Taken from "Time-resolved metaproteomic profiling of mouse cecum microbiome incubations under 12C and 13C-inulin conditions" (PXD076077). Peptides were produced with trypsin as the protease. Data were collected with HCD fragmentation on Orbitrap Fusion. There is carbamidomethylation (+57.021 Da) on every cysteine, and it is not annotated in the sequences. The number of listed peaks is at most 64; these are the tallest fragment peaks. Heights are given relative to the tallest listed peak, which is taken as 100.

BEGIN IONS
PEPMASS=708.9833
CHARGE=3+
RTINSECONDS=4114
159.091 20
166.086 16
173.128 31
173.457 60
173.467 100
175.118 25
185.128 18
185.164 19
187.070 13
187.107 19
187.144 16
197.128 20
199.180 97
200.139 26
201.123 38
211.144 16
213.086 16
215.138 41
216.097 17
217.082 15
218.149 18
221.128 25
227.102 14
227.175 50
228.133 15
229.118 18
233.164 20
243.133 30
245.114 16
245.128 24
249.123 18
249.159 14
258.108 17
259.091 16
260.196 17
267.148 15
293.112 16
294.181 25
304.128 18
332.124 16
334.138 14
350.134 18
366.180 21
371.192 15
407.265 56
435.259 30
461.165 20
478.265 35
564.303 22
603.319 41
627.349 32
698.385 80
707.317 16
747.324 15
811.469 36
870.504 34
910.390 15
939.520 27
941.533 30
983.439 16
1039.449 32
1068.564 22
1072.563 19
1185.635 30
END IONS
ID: [Gln->pyro-Glu]-QPLLEFSGACGGCGETPYAK
Est. probability: 90%
Modifications: cyclisation to pyroglutamate on the N-terminus
Elemental formula: C92H137N23O31S2
Monoisotopic mass: 2123.9292 Da
Error: -0.5 ppm
Share of listed intensity explained: 17%
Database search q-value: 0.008
Precursor neutral mass: 2123.928 Da
Residues whose order the peaks leave open: Q1-L4, F6-C10, G11-T16, P17-Y18, A19-K20
Assignments:
218.149  y2
478.265  y4
1039.449  y10
435.259  b4
564.303  b5
200.139  y2-18
201.123  y2-17
294.181  a3
407.265  a4